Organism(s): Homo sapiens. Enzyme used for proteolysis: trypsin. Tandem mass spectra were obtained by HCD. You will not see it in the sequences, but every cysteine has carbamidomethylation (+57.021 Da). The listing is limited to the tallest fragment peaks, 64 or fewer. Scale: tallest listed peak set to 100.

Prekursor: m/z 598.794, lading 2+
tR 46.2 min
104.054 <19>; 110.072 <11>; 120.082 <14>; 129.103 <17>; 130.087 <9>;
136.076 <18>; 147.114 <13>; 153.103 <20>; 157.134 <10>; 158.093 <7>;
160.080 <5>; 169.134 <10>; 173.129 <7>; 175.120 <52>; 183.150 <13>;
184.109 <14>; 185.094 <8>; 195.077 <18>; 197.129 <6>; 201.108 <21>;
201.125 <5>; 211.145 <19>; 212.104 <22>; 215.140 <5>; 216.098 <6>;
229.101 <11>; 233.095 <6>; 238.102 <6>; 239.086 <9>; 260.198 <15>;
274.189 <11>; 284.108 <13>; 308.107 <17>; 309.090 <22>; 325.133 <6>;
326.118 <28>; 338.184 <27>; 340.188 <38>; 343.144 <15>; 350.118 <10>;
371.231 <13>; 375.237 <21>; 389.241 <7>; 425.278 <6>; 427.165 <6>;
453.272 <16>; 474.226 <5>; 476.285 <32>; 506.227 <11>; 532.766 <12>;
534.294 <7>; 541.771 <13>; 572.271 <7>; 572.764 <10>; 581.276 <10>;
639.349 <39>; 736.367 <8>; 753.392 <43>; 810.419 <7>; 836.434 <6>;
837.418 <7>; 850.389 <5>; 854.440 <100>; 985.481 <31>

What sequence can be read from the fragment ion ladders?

The 2+ precursor ion, m/z 598.794, has neutral mass 1195.573 Da.

y series | from C-terminus | start H2O + H+ (19.018):
y1 175.120: +156.102 = R
y2 274.189: +99.069 = V
y3 375.237: +101.048 = T
y4 476.285: +101.048 = T
y5 639.349: +163.064 = Y
y6 753.392: +114.043 = N
y7 854.440: +101.048 = T
y8 985.481: +131.041 = M
Remaining mass between the last y ion and MH+: 211.10 = maybe N + P; order not shown

The b ions, taken from the N-terminus, build up from a proton (1.007):
b2 212.104: +211.097 = maybe N + P; order not shown
b3 343.144: +131.040 = M

That gives [211.097]MTNYTTVR; these steps do not settle the rest.

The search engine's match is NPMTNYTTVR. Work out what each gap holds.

211.097 = NP (calculated 211.096)
Peptide mass: 1195.566 Da (calculated).

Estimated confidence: 0.99
Annotation: 104.054 immonium M | 136.076 immonium Y | 158.093 y1-NH3+ | 173.129 int(TV-CO) | 175.120 y1+ | 184.109 a2+ | 195.077 b2-NH3+ | 201.108 int(PM-CO) | 201.125 int(TV) | 212.104 b2+ | 216.098 int(TN) | 229.101 int(PM) | 233.095 int(MT) | 274.189 y2+ | 325.133 b3-H2O+ | 326.118 b3-NH3+ | 343.144 b3+ | 375.237 y3+ | 427.165 b4-NH3+ | 476.285 y4+ | 532.766 y9-H2O++ | 541.771 y9++ | 639.349 y5+ | 736.367 y6-NH3+ | 753.392 y6+ | 836.434 y7-H2O+ | 837.418 y7-NH3+ | 854.440 y7+ | 985.481 y8+